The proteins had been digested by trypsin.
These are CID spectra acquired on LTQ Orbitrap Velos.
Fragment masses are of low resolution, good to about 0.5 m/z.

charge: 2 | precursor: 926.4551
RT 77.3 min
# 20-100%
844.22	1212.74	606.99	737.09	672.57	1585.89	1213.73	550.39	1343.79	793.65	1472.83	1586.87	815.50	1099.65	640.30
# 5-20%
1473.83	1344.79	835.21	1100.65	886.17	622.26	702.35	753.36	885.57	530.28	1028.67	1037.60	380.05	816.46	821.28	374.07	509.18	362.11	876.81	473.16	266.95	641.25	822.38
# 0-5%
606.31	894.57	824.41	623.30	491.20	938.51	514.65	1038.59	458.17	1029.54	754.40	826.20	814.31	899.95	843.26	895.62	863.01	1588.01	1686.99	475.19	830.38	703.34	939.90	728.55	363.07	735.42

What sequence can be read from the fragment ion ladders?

The precursor, m/z 926.4551 with charge state 2+, has neutral mass 1850.896 Da.

y series read C-terminus first; origin at water plus a proton (19.018):
y ion 509.18: +490.16 = a gap (residues unknown)
y ion 640.30: +131.12 = M
y ion 753.36: +113.06 = L/I
y ion 824.41: +71.05 = A
y ion 938.51: +114.10 = N
y ion 1037.60: +99.09 = V
From the last y ion to the intact peptide (MH+): 814.30 = a gap (residues unknown)

The b ladder begins at 1.007 (a proton) and is read from the N-terminus:
b ion 530.28: +529.27 = possibly H + Y, or N + W, after taking off the terminal +229.16
b ion 702.35: +172.07 = possibly A + T, or D + G
b ion 815.50: +113.15 = L/I
b ion 1028.67: +213.17 = possibly G + R, or N + V
b ion 1099.65: +70.98 = A
b ion 1212.74: +113.09 = L/I
b ion 1343.79: +131.05 = M
b ion 1472.83: +129.04 = E
b ion 1585.89: +113.06 = L/I
b ion 1686.99: +101.10 = T
From the final b ion to the whole peptide (MH+ minus water): 146.90 = tentatively F, or M(+15.99)

From these steps alone: [gap 529.27][gap 172.07]LVNALMELT[gap 146.90]. L stands for leucine or isoleucine, which have the same mass.

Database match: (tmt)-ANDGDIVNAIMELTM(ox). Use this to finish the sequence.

(tmt)-AND weighs 529.270, for the gap of 529.27.
GD weighs 172.048, for the gap of 172.07.
M(ox) weighs 147.035, for the gap of 146.90.
Whole peptide: calculated 1850.896 Da, measured 1850.896.

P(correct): 99%
Marked peaks:
* 491.20 = y4-H2O+
* 509.18 = y4+
* 530.28 = b3+
* 622.26 = y5-H2O+
* 640.30 = y5+
* 641.25 = y5+ isotope
* 702.35 = b5+
* 703.34 = b5+ isotope
* 735.42 = y6-H2O+
* 753.36 = y6+
* 754.40 = y6+ isotope
* 815.50 = b6+
* 816.46 = b6+ isotope
* 824.41 = y7+
* 938.51 = y8+
* 1028.67 = b8+
* 1029.54 = b8+ isotope
* 1037.60 = y9+
* 1038.59 = y9+ isotope
* 1099.65 = b9+
* 1100.65 = b9+ isotope
* 1212.74 = b10+
* 1213.73 = b10+ isotope
* 1343.79 = b11+
* 1344.79 = b11+ isotope
* 1472.83 = b12+
* 1473.83 = b12+ isotope
* 1585.89 = b13+
* 1586.87 = b13+ isotope
* 1686.99 = b14+